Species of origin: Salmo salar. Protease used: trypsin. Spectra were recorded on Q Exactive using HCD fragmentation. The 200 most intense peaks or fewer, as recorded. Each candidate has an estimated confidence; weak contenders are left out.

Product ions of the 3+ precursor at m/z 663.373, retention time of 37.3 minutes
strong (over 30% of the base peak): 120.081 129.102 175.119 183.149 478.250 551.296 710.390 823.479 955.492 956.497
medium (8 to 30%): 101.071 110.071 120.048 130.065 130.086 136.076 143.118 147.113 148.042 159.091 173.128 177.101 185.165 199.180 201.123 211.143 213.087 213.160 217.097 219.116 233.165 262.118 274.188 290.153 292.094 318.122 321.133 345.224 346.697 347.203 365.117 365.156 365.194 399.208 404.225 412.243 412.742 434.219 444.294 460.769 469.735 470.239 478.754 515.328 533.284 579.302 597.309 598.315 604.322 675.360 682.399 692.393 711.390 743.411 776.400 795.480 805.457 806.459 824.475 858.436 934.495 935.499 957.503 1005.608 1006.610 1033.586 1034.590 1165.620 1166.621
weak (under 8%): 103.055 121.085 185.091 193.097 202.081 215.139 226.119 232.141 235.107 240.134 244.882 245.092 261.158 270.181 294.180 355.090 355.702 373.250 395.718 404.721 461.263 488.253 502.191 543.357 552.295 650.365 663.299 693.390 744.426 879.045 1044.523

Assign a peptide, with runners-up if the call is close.
NRQPTILPIPDNNAVIGR (prob. 0.99)

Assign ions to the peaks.
m/z 175.119: y1+
m/z 232.141: y2+
m/z 345.224: y3+
m/z 444.294: y4+
m/z 515.328: y5+
m/z 743.411: y7+
m/z 858.436: y8+
m/z 955.492: y9+
m/z 478.250: y9++
m/z 1165.620: y11+
m/z 399.208: b3+
m/z 597.309: b5+
m/z 710.390: b6+
m/z 355.702: b6++
m/z 823.479: b7+
m/z 412.243: b7++
m/z 460.769: b8++
m/z 469.735: y9-NH3++
m/z 579.302: b5-H2O+
m/z 290.153: b5-H2O++
m/z 692.393: b6-H2O+
m/z 346.697: b6-H2O++
m/z 805.457: b7-H2O+
m/z 682.399: a6+
m/z 795.480: a7+
m/z 101.071: Q immonium
m/z 412.742: b7++ iso1
m/z 470.239: y9-NH3++ iso1
m/z 478.754: y9++ iso1
m/z 693.390: b6-H2O+ iso1
m/z 711.390: b6+ iso1
m/z 806.459: b7-H2O+ iso1
m/z 824.475: b7+ iso1
m/z 956.497: y9+ iso1
m/z 957.503: y9+ iso2
m/z 1166.621: y11+ iso1
Apparently also in the isolation window: IVGAEDWNQEATAAVVC[Carbamidomethyl]R (3+, m/z 663.65): b2+ 213.160, b3+ 270.181, y3+ 434.219, y4+ 533.284, y5+ 604.322, y6+ 675.360